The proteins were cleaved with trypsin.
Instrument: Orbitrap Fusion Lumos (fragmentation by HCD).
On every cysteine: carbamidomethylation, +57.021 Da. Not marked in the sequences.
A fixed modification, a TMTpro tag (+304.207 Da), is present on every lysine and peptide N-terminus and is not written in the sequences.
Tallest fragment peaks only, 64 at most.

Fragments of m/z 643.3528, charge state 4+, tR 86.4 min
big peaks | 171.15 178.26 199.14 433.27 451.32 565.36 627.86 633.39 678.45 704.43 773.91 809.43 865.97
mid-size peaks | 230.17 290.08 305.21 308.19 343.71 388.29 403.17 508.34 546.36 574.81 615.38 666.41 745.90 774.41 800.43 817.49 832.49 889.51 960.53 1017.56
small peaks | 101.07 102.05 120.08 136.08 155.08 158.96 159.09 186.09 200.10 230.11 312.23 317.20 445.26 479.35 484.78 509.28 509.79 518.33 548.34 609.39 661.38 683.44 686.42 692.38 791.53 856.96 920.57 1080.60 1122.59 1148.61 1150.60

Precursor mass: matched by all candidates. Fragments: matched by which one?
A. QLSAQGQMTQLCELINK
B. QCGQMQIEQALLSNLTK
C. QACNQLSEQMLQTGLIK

Best fit: A

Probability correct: 99%
Peaks accounted for: 451.32: y1+, 565.36: y2+, 678.45: y3+, 791.53: y4+, 920.57: y5+, 1080.60: y6+, 661.38: y8++, 433.27: b1+, 546.36: b2+, 633.39: b3+, 704.43: b4+, 832.49: b5+, 889.51: b6+, 1017.56: b7+, 1148.61: b8+, 548.34: y2-NH3+, 615.38: b3-H2O+, 686.42: b4-H2O+, 403.17: LCE internal, 101.07: imm Q, 102.05: imm E, 305.21: tag ion